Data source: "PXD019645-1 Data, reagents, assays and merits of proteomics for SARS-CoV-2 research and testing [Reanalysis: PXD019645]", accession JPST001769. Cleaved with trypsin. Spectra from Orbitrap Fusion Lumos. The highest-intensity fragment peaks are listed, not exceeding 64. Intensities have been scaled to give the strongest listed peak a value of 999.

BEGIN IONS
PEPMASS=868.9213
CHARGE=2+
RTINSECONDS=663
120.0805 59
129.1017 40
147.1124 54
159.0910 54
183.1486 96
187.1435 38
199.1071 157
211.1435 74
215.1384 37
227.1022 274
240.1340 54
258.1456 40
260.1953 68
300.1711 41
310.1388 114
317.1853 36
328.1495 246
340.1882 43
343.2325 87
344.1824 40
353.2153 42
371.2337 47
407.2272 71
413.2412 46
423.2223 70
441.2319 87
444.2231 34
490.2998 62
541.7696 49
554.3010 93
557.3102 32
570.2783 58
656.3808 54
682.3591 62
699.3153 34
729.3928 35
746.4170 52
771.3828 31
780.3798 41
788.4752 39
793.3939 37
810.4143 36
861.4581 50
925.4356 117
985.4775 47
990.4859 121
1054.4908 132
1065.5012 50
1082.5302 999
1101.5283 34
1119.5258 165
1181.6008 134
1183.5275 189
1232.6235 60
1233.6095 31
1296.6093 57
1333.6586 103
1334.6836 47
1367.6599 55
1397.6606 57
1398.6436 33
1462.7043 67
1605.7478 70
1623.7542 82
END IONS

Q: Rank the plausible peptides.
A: IPETLEEDQQFM(+15.99)LK [near certain, 99%]

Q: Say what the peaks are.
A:
120.08 → Imm-F
129.10 → y1-H2O
147.11 → y1
183.15 → a2
211.14 → b2
260.20 → y2
310.14 → internal-PET-H2O
328.15 → internal-PET
340.19 → b3
343.23 → y3-CH4SO
344.18 → internal-ETL
407.23 → y3
413.24 → a4
423.22 → b4-H2O
441.23 → b4
490.30 → y4-CH4SO
554.30 → y4
570.28 → internal-PETLE
682.36 → y5
699.32 → internal-PETLEE
746.42 → y6-CH4SO
793.39 → y6-NH3
810.41 → y6
925.44 → y7
990.49 → y8-CH4SO
1054.49 → y8
1119.53 → y9-CH4SO
1183.53 → b10
1296.61 → y10
1333.66 → y11-CH4SO
1397.66 → y11
1462.70 → y12-CH4SO
1605.75 → y13-H2O
1623.75 → y13

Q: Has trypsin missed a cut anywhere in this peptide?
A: No site was missed.

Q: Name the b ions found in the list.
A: b2, b3, b4 and b10.

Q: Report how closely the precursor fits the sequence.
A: The m/z should be 868.9242 in theory, so the error is -3.3 ppm.